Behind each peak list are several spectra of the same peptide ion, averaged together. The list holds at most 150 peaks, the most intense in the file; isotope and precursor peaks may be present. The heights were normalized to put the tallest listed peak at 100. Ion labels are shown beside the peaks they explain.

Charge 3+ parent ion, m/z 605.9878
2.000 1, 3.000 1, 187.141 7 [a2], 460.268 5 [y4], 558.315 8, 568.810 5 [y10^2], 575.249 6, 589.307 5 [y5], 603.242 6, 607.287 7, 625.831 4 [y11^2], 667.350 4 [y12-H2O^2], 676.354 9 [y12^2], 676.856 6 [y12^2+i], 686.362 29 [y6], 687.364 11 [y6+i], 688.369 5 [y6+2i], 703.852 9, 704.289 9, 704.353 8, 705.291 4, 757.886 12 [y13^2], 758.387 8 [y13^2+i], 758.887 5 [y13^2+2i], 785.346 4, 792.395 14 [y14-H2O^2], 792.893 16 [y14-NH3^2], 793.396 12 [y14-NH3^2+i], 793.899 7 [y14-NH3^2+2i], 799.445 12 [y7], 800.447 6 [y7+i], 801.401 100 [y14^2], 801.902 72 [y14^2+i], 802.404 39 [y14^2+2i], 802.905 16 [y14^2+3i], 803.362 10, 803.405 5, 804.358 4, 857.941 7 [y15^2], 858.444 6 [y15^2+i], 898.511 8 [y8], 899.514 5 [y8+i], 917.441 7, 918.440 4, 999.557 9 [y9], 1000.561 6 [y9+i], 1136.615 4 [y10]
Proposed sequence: TISYTNHTVLPEALEK
Probability: 0.99
Modified residues: none; Elemental formula: C81H130N20O27; Calculated monoisotopic mass: 1814.9414 Da; Intensity explained: 83%

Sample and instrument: Origin (species): Zea mays. Fragmentation used: CID.